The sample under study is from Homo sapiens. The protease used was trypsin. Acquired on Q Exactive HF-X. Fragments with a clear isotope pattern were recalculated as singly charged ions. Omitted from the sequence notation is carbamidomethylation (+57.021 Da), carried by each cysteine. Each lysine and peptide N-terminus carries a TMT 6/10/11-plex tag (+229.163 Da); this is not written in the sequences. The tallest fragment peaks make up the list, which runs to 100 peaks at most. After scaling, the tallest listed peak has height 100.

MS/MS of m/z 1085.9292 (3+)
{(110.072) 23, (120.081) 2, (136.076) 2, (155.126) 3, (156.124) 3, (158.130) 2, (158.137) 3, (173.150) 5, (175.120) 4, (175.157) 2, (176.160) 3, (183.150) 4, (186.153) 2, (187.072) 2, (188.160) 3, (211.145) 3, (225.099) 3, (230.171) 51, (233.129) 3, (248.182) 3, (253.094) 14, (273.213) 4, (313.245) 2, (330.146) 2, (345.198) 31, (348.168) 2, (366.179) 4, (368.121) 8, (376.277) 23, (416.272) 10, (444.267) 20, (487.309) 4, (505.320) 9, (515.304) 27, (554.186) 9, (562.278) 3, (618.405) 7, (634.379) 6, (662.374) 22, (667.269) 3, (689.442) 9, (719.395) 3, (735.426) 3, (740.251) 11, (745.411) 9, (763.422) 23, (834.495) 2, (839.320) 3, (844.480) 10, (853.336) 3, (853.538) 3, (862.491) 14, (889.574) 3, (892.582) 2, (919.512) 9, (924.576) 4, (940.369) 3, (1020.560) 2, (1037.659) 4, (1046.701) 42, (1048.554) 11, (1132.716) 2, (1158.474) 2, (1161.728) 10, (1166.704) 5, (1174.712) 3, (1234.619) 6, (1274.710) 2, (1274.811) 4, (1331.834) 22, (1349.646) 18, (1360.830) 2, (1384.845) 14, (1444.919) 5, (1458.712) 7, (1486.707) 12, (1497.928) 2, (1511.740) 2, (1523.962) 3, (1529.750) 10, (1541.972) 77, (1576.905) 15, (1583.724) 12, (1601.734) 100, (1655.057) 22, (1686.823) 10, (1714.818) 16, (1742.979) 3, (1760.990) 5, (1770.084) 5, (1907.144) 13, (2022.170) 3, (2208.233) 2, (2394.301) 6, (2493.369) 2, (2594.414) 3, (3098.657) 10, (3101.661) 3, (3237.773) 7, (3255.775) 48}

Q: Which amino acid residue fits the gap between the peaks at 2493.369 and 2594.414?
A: Between the peaks lies a gap of 101.045, matching threonine (T), for which the residue mass is 101.048.

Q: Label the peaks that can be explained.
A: y1 +K at 376.277; y2 +E at 505.320; y3 +L at 618.405; y4 +A at 689.442; y5 +K at 1046.701; y6 +D at 1161.728; y7 +I at 1274.811; y8 +G at 1331.834; y9 +I at 1444.919; y10 +P at 1541.972; y11 +I at 1655.057; y12 +D at 1770.084; y13 +H at 1907.144; y14 +D at 2022.170; y16 +GE at 2208.233; y18 +GE at 2394.301; y19 +V at 2493.369; y20 +T at 2594.414; b1 +D at 345.198; b2 +V at 444.267; b3 +A at 515.304; b4 +F at 662.374; b5 +T at 763.422; b6 +V at 862.491; b7 +G at 919.512; b8 +E at 1048.554; b10 +GE at 1234.619; b11 +D at 1349.646; b12 +H at 1486.707; b13 +D at 1601.734; b14 +I at 1714.818; y10-H2O at 1523.962; b5-H2O at 745.411; b6-H2O at 844.480; b13-H2O at 1583.724; a2 at 416.272; a3 at 487.309; a4 at 634.379; a5 at 735.426; a6 at 834.495; a8 at 1020.560; a12 at 1458.712; a14 at 1686.823; precursor at 3255.775; IP-CO internal at 183.150; GE internal at 187.072; IP internal at 211.145; DH-CO internal at 225.099; DH internal at 253.094; HDI internal at 366.179; DHD internal at 368.121; PIGIDK internal at 853.538; imm(H) at 110.072; imm(F) at 120.081; whole tag at 230.171

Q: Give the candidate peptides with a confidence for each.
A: DVAFTVGEGEDHDIPIGIDKALEK, 0.99

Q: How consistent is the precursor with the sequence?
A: Using the theoretical m/z of 1085.9287, one obtains an error of +0.4 ppm.

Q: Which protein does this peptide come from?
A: Peptidyl-prolyl cis-trans isomerase FKBP5 (FKBP5, Q13451), residues 185 to 208.

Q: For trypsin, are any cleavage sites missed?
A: 1 altogether: after K20.